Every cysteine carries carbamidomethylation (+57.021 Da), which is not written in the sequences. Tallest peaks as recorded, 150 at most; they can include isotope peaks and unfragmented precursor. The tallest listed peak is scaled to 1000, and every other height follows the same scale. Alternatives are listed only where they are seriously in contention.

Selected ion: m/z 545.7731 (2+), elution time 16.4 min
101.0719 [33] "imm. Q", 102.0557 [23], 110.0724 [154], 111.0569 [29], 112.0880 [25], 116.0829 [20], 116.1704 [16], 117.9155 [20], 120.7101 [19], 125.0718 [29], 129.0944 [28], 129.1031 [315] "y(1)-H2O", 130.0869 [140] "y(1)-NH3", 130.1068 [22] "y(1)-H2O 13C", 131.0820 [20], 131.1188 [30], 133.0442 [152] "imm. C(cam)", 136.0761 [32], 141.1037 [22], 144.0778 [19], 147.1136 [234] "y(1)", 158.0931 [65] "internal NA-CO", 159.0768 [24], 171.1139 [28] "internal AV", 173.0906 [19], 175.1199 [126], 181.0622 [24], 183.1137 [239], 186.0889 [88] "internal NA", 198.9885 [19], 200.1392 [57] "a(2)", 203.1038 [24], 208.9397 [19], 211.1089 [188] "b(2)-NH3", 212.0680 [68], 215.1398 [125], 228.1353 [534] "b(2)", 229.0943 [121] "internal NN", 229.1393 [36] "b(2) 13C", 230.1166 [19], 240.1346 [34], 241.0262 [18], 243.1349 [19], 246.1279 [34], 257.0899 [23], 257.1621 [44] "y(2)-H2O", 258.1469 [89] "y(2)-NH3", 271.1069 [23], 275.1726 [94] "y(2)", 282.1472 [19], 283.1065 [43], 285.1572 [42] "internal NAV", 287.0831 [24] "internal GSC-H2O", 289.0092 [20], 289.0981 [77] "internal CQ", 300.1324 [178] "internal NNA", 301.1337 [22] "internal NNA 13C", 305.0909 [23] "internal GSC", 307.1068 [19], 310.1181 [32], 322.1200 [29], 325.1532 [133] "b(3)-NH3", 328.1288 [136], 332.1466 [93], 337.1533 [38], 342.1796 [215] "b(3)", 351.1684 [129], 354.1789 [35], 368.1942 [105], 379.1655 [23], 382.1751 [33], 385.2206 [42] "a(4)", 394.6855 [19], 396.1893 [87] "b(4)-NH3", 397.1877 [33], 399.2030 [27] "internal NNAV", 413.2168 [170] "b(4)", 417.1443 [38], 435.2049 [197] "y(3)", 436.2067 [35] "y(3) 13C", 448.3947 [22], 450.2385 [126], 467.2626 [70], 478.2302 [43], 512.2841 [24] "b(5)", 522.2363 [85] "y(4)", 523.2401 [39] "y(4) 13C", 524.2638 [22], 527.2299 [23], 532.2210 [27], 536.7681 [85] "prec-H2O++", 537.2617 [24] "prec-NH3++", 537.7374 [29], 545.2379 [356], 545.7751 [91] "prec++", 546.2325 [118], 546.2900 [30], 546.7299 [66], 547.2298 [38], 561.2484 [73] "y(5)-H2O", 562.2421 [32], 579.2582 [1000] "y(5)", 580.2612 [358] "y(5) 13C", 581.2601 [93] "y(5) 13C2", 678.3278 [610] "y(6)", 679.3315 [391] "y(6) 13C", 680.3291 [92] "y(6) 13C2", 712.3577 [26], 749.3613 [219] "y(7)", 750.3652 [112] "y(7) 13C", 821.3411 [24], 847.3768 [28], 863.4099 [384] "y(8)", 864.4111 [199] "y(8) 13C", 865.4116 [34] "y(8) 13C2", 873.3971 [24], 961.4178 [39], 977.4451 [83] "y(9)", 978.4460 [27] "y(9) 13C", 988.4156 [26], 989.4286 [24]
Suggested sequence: LNNAVGSCQK 99%
Mods: only the fixed ones | Precursor mass error: +7.3 ppm | Neutral mass: 1089.532 Da

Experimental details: This sample is of Homo sapiens origin. Sample details: method: Q Exactive, LC-MS/MS. Fragmentation by HCD.